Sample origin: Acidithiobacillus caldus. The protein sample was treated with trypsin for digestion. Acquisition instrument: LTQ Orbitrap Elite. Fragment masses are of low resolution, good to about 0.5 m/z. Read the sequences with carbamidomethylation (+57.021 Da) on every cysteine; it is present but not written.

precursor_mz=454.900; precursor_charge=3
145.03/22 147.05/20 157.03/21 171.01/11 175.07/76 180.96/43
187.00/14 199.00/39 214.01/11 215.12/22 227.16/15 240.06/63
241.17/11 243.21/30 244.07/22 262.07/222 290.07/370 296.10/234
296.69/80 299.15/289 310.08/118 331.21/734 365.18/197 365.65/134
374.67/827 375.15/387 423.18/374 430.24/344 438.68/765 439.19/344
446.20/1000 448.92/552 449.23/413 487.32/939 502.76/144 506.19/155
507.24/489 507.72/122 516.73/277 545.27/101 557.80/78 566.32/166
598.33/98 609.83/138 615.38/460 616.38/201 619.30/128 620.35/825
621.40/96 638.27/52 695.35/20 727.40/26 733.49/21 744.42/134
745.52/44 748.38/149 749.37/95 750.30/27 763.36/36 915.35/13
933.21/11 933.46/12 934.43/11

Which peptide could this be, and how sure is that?
SGSHHIEQGVGVR
Estimated confidence: secure
Alternative assignments: -

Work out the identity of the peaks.
145.03 -> b2; 175.07 -> y1; 310.08 -> b6++; 331.21 -> y3; 365.65 -> b7-H2O++; 374.67 -> b7++; 430.24 -> y4; 438.68 -> b8++; 448.92 -> precursor-H2O+++; 487.32 -> y5; 506.19 -> b5; 507.72 -> b10-H2O++; 516.73 -> b10++; 545.27 -> b11++; 566.32 -> y10++; 598.33 -> y6-NH3; 609.83 -> y11++; 615.38 -> y6; 616.38 -> y6 M+1; 619.30 -> b6; 638.27 -> y12++; 727.40 -> y7-NH3; 744.42 -> y7; 745.52 -> y7 M+1; 748.38 -> b7; 933.46 -> b9